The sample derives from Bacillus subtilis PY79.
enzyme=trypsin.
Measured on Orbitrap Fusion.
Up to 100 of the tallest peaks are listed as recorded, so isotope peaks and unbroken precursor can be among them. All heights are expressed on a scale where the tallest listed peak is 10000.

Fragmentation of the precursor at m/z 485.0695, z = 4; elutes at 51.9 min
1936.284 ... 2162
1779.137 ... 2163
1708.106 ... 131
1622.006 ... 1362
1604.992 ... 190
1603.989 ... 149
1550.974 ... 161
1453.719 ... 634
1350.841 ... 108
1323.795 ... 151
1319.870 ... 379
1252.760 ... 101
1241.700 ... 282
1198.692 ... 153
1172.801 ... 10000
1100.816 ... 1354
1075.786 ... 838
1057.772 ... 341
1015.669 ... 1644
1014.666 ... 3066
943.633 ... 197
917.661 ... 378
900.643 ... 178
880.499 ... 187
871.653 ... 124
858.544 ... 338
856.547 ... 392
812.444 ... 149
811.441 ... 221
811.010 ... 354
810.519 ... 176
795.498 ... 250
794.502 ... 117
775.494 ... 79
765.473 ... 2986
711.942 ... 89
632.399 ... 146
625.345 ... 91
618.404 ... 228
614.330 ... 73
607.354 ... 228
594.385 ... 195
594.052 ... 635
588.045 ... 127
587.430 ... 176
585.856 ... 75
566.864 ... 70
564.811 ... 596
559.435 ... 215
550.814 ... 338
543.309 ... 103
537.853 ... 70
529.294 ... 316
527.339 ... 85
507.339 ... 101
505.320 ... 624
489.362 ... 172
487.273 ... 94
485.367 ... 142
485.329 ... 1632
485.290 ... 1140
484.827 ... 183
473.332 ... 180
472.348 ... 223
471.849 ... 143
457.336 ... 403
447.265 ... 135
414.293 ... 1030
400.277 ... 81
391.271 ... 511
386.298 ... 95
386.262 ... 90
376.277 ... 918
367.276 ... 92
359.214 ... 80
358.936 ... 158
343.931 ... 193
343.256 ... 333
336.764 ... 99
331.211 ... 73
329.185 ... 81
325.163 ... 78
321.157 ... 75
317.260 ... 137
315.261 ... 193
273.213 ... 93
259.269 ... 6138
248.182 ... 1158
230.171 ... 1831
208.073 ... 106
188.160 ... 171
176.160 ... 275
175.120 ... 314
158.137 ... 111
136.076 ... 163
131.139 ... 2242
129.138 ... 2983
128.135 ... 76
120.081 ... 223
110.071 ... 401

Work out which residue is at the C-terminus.
It is lysine (K).

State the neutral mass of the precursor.
It comes to 1936.249 Da, via (m/z − 1.00728) × 4.

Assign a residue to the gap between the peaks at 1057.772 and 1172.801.
Gap of 115.029 observed, consistent with residue mass 115.027 for aspartate (D).

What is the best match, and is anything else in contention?
- [TMT6plex]-K[TMT6plex]IK[TMT6plex]DFIEK[TMT6plex] | 99%

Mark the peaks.
120.081  immonium F
128.135  tag reporter
129.138  tag reporter
131.139  tag reporter
230.171  whole tag
376.277  y1
505.320  y2
559.435  a1
587.430  b1
618.404  y3
765.473  y4
880.499  y5
1057.772  b3
1172.801  b4
1319.870  b5
1350.841  y7

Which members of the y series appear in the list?
y1, y2, y3, y4, y5 and y7.